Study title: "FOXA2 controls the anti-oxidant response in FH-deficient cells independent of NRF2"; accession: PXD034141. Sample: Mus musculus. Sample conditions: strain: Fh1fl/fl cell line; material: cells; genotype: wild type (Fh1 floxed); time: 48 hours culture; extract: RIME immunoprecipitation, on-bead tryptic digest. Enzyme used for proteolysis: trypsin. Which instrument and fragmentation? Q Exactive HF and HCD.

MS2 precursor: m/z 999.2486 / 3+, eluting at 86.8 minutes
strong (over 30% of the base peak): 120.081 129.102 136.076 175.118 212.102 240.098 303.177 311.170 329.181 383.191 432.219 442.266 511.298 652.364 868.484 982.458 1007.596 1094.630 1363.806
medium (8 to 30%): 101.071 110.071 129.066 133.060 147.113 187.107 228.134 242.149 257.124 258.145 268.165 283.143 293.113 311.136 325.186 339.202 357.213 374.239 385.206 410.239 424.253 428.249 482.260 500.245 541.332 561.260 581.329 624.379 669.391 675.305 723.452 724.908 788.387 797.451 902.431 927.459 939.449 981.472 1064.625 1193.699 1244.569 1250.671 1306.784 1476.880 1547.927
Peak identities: 147.113 y1+ +K, 374.239 y3+ +NI, 511.298 y4+ +H, 624.379 y5+ +I, 723.452 y6+ +V, 1007.596 y9+ +GQV, 1094.630 y10+ +S, 1193.699 y11+ +V, 1306.784 y12+ +L, 1363.806 y13+ +G, 1476.880 y14+ +I, 1547.927 y15+ +A, 1064.625 y21++, 357.213 b4+, 428.249 b5+ +A, 541.332 b6+ +L, 669.391 b7+ +Q, 797.451 b8+ +Q, 868.484 b9+ +A, 1250.671 b13+, 339.202 b4-H2O+, 410.239 b5-H2O+, 652.364 b7-NH3+, 129.102 a2+, 242.149 internal AIG, 258.145 internal GVT, 268.165 internal PAV, 329.181 internal GVTA, 383.191 internal PAVD, 385.206 internal AVDV, 482.260 internal PAVDV, 581.329 internal PAVDVV, 101.071 Q immonium, 110.071 H immonium
Best match: VGVTALQQAPAVDVVAIGLVSGQVVIHNIK
Confidence: very strong
Explained intensity: 51%
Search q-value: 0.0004
Residues the ladder does not order: V1-T4, P10-D13, G22-V24, N28-I29